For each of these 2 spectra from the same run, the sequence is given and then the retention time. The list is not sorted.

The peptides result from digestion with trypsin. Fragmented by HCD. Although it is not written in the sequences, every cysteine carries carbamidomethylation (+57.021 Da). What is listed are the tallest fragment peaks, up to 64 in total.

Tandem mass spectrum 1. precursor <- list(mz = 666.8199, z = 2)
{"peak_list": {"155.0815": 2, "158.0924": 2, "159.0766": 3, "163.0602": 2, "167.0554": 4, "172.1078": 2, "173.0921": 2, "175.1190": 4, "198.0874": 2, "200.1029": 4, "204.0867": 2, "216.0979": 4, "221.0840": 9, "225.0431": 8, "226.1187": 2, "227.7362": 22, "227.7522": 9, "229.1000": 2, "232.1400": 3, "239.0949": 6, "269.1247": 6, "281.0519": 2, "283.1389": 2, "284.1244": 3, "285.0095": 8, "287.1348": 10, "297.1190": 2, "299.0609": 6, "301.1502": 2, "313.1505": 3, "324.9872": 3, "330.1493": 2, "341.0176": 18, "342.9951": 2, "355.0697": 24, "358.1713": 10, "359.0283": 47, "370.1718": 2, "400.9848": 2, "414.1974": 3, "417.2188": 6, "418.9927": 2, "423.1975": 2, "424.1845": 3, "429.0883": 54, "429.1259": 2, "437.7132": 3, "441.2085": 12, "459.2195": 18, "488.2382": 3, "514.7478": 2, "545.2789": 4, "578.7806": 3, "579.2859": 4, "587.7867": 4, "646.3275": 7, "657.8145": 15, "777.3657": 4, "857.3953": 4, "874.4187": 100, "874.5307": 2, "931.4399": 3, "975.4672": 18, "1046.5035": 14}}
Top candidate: ASQATPMTQGQGR, very strong, 99%
Annotated peaks:
- 155.0815: int AT-18
- 158.0924: y(1)-17
- 159.0766: b(2)
- 172.1078: int QA-28
- 173.0921: int AT
- 175.1190: y(1)
- 198.0874: int SQ-18
- 200.1029: int QA
- 216.0979: int SQ
- 229.1000: int PM
- 232.1400: y(2)
- 269.1247: b(3)-18
- 283.1389: int QAT-18
- 287.1348: b(3)
- 301.1502: int QAT
- 330.1493: int TPM
- 358.1713: b(4)
- 417.2188: y(4)
- 437.7132: y(8)^2
- 441.2085: b(5)-18
- 459.2195: b(5)
- 488.2382: y(9)^2
- 514.7478: y(10)-18^2
- 545.2789: y(5)
- 578.7806: y(11)-18^2
- 579.2859: y(11)-18^2 iso1
- 587.7867: y(11)^2
- 646.3275: y(6)
- 657.8145: prec-18^2
- 777.3657: y(7)
- 857.3953: y(8)-17
- 874.4187: y(8)
- 975.4672: y(9)
- 1046.5035: y(10)
RT (min): 18.0

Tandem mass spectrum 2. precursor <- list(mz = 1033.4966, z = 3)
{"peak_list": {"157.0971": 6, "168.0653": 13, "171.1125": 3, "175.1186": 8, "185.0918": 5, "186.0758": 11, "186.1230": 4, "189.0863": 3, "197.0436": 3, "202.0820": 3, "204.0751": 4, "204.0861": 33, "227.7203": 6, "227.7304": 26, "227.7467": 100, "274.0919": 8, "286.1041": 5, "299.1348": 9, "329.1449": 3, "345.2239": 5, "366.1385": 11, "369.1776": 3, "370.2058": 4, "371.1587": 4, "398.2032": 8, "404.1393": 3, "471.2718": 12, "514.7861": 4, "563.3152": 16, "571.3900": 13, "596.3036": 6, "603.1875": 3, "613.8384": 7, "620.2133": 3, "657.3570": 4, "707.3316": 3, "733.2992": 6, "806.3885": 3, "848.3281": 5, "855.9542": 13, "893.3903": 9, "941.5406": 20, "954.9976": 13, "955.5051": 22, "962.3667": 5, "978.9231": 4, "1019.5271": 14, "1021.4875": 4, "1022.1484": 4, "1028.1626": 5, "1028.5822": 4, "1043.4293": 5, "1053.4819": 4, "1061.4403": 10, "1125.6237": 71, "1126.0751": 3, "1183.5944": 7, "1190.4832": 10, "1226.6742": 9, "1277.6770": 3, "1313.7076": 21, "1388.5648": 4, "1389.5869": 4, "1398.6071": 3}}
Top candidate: DTSSNDIN(deam)GGVEPTPSNVSTPSPSADLLGLR, very strong, 99%
Annotated peaks:
- 157.0971: int GV
- 171.1125: int LG
- 175.1186: y(1)
- 185.0918: int PS
- 189.0863: a(2)
- 202.0820: int SN
- 286.1041: b(3)-18
- 299.1348: int PSN
- 329.1449: int N(deam)GGV
- 345.2239: y(3)
- 369.1776: int PSPS
- 371.1587: int PSAD
- 398.2032: int PSNV
- 404.1393: int SSND
- 471.2718: y(9)^2
- 514.7861: y(10)^2
- 563.3152: y(11)^2
- 571.3900: y(5)
- 596.3036: int PTPSNV
- 603.1875: b(6)-17
- 613.8384: y(12)^2
- 620.2133: b(6)
- 657.3570: y(13)^2
- 733.2992: b(7)
- 848.3281: b(8)
- 855.9542: y(17)^2
- 941.5406: y(9)
- 954.9976: y(19)^2
- 955.5051: y(19)^2 iso1
- 962.3667: b(10)
- 1019.5271: y(20)^2
- 1028.5822: y(10)
- 1043.4293: b(11)-18
- 1061.4403: b(11)
- 1125.6237: y(11)
- 1126.0751: y(23)^2
- 1183.5944: y(24)^2
- 1190.4832: b(12)
- 1226.6742: y(12)
- 1313.7076: y(13)
- 1388.5648: b(14)
RT (min): 39.3